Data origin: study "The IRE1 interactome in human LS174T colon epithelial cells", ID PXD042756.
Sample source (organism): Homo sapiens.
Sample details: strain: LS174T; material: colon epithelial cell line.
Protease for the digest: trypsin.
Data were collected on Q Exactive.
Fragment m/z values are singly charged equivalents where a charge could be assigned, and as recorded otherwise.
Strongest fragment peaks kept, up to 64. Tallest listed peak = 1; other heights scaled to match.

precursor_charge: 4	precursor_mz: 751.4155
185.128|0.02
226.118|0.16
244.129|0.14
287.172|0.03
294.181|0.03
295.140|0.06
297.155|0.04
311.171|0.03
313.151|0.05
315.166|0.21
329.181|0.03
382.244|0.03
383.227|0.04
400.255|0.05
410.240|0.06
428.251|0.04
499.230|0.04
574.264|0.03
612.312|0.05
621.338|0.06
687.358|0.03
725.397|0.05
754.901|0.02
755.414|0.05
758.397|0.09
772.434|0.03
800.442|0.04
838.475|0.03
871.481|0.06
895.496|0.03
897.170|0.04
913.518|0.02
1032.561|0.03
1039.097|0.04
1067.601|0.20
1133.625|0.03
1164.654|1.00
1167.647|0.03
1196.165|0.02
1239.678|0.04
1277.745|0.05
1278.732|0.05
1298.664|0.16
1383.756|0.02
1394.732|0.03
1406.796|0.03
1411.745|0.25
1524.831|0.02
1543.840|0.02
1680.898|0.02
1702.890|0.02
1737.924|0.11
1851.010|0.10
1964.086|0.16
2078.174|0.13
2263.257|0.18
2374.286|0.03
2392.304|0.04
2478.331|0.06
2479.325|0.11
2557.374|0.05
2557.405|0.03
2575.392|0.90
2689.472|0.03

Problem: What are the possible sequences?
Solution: GSVALPSQWLLIGHHELPPVLHTTMLR (firm)

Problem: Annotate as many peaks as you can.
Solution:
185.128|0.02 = int AL
226.118|0.16 = b3-H2O+
244.129|0.14 = b3+
287.172|0.03 = a4+
294.181|0.03 = int PPV
295.140|0.06 = int PSQ-H2O
297.155|0.04 = b4-H2O+
311.171|0.03 = y5++
313.151|0.05 = int PSQ
315.166|0.21 = b4+
329.181|0.03 = ?
382.244|0.03 = ?
383.227|0.04 = ?
400.255|0.05 = a5+
410.240|0.06 = b5-H2O+
428.251|0.04 = b5+
499.230|0.04 = int PSQW
574.264|0.03 = ?
612.312|0.05 = int PSQWL
621.338|0.06 = y5+
687.358|0.03 = ?
725.397|0.05 = int PSQWLL
754.901|0.02 = ?
755.414|0.05 = ?
758.397|0.09 = y6+
772.434|0.03 = ?
800.442|0.04 = ?
838.475|0.03 = ?
871.481|0.06 = y7+
895.496|0.03 = ?
897.170|0.04 = ?
913.518|0.02 = ?
1032.561|0.03 = ?
1039.097|0.04 = y18++
1067.601|0.20 = y9+
1133.625|0.03 = ?
1164.654|1.00 = y10+
1167.647|0.03 = ?
1196.165|0.02 = y20++
1239.678|0.04 = y21++
1277.745|0.05 = y11+
1278.732|0.05 = ?
1298.664|0.16 = ?
1383.756|0.02 = ?
1394.732|0.03 = ?
1406.796|0.03 = y12+
1411.745|0.25 = ?
1524.831|0.02 = ?
1543.840|0.02 = y13+
1680.898|0.02 = y14+
1702.890|0.02 = ?
1737.924|0.11 = y15+
1851.010|0.10 = y16+
1964.086|0.16 = y17+
2078.174|0.13 = ?
2263.257|0.18 = y19+
2374.286|0.03 = y20-NH3+
2392.304|0.04 = ?
2478.331|0.06 = y21+
2479.325|0.11 = y21+ M+1
2557.374|0.05 = y22-H2O+
2557.405|0.03 = ?
2575.392|0.90 = y22+
2689.472|0.03 = ?

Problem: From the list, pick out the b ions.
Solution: b3, b4 and b5.